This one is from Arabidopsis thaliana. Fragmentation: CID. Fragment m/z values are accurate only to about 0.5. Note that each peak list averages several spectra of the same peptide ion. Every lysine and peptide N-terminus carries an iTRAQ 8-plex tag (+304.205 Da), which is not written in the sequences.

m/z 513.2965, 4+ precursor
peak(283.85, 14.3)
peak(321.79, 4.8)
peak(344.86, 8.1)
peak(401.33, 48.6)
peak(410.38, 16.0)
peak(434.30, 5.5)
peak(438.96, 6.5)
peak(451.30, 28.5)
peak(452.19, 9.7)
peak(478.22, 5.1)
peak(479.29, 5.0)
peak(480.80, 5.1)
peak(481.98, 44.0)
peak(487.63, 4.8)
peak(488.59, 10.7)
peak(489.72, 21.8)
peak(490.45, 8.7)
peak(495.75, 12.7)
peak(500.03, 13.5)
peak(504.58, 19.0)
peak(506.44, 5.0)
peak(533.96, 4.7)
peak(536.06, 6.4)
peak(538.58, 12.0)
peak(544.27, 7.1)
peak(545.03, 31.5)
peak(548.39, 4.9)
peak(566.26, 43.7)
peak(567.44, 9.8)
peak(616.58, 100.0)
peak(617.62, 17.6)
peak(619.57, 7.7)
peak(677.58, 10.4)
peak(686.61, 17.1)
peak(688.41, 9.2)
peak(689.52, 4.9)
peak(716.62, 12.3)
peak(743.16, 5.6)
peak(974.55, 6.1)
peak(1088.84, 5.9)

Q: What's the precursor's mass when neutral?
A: The m/z less the proton mass (1.00728), all multiplied by 4, is 2049.157 Da.

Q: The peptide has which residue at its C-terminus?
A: K (lysine).

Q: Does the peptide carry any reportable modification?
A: None to report.

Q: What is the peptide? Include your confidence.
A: EGQSIGVIPEGIDK (99%)

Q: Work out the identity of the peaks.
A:
y(2)++ 283.85
b(5)++ 410.38
y(1)+ 451.30
y(1)+ isotope 452.19
y(6)++ 481.98
b(7)++ 488.59
y(7)++ 538.58
b(8)++ 545.03
y(2)-H2O+ 548.39
y(2)+ 566.26
y(2)+ isotope 567.44
y(9)++ 616.58
b(3)+ 619.57
b(11)-H2O++ 677.58
b(11)++ 686.61
b(4)-H2O+ 688.41
b(4)-H2O+ isotope 689.52
y(11)++ 716.62
b(12)++ 743.16
b(8)+ 1088.84